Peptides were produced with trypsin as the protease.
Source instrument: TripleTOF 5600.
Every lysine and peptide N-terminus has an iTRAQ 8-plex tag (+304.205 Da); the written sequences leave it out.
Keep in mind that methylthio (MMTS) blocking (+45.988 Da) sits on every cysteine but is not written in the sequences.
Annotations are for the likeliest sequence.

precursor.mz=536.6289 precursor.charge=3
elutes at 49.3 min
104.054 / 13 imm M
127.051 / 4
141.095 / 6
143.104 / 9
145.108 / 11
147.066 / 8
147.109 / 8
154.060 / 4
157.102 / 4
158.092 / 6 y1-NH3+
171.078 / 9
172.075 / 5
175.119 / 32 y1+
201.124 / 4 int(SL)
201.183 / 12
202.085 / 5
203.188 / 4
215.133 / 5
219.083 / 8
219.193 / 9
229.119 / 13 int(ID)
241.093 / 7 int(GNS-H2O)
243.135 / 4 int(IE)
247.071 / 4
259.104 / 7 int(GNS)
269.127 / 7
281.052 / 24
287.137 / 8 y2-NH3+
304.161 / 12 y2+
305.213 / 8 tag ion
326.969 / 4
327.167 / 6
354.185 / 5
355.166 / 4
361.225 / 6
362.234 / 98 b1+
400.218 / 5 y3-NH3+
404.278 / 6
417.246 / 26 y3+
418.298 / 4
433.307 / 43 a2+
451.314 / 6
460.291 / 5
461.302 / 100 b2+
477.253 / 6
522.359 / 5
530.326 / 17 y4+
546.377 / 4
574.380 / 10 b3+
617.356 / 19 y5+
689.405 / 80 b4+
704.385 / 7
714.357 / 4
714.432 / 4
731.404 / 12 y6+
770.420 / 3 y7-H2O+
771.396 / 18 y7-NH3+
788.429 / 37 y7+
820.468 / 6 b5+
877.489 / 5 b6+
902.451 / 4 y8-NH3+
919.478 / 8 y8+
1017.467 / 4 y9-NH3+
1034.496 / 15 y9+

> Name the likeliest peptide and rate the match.
GVIDMGNSLIER - near certain, 99%

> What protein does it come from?
Spectrin alpha chain, non-erythrocytic 1 (SPTAN1, Q13813), residues 1608 to 1619.